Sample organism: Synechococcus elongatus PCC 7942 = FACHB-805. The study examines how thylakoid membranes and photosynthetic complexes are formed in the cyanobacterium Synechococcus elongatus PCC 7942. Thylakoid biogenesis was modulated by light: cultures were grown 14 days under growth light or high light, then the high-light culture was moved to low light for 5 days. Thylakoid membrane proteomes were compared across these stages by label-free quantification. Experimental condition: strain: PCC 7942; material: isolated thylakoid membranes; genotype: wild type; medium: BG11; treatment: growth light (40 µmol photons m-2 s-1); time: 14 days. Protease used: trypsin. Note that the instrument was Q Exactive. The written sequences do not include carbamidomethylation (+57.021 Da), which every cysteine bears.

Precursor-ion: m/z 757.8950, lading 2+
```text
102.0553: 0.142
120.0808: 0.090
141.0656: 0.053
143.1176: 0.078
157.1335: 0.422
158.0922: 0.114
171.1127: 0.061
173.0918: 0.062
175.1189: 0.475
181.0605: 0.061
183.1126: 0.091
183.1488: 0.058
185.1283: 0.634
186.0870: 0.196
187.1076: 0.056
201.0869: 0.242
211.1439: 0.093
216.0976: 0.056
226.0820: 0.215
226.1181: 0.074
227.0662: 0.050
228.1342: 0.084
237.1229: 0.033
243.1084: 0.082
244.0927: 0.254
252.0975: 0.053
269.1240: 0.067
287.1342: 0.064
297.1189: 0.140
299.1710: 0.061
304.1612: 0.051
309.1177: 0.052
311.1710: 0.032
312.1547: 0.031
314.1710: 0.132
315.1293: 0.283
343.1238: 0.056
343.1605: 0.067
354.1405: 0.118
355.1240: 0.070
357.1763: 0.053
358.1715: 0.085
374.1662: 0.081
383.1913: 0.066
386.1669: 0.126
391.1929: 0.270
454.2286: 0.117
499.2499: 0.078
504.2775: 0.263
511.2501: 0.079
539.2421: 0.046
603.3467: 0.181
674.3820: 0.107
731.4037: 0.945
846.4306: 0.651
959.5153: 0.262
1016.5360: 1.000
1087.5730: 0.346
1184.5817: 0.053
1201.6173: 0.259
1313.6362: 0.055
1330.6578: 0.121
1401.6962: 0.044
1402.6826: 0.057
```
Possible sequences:
- IAENAGLN[Deamidated]GAVISER (very strong, 99%)
PTMs: deamidation on N8 | Elemental formula: C63H107N19O24 | Matched intensity: 85% | Neutral mass: 1513.775 Da
Assignments:
```text
102.0553: 0.142 (E immonium)
120.0808: 0.090 (n/a)
141.0656: 0.053 (n/a)
143.1176: 0.078 (int. GL-CO)
157.1335: 0.422 (a2)
158.0922: 0.114 (y1-NH3)
171.1127: 0.061 (int. GL)
173.0918: 0.062 (int. AE-CO)
175.1189: 0.475 (y1)
181.0605: 0.061 (n/a)
183.1126: 0.091 (n/a)
183.1488: 0.058 (n/a)
185.1283: 0.634 (b2)
186.0870: 0.196 (int. NA)
187.1076: 0.056 (n/a)
201.0869: 0.242 (int. AE)
211.1439: 0.093 (n/a)
216.0976: 0.056 (int. EN-CO)
226.0820: 0.215 (int. EN-H2O)
226.1181: 0.074 (n/a)
227.0662: 0.050 (n/a)
228.1342: 0.084 (int. GAV)
237.1229: 0.033 (n/a)
243.1084: 0.082 (int. NAG)
244.0927: 0.254 (int. EN)
252.0975: 0.053 (n/a)
269.1240: 0.067 (n/a)
287.1342: 0.064 (y2-NH3)
297.1189: 0.140 (int. AEN-H2O)
299.1710: 0.061 (n/a)
304.1612: 0.051 (y2)
309.1177: 0.052 (n/a)
311.1710: 0.032 (n/a)
312.1547: 0.031 (n/a)
314.1710: 0.132 (b3)
315.1293: 0.283 (int. AEN)
343.1238: 0.056 (n/a)
343.1605: 0.067 (int. GLN[Deamidated]G)
354.1405: 0.118 (n/a)
355.1240: 0.070 (n/a)
357.1763: 0.053 (int. AGLN[Deamidated])
358.1715: 0.085 (n/a)
374.1662: 0.081 (y3-NH3)
383.1913: 0.066 (n/a)
386.1669: 0.126 (int. AENA)
391.1929: 0.270 (y3)
454.2286: 0.117 (n/a)
499.2499: 0.078 (b5)
504.2775: 0.263 (y4)
511.2501: 0.079 (n/a)
539.2421: 0.046 (b6-NH3)
603.3467: 0.181 (y5)
674.3820: 0.107 (y6)
731.4037: 0.945 (y7)
846.4306: 0.651 (y8)
959.5153: 0.262 (y9)
1016.5360: 1.000 (y10)
1087.5730: 0.346 (y11)
1184.5817: 0.053 (y12-NH3)
1201.6173: 0.259 (y12)
1313.6362: 0.055 (y13-NH3)
1330.6578: 0.121 (y13)
1401.6962: 0.044 (y14)
1402.6826: 0.057 (n/a)
```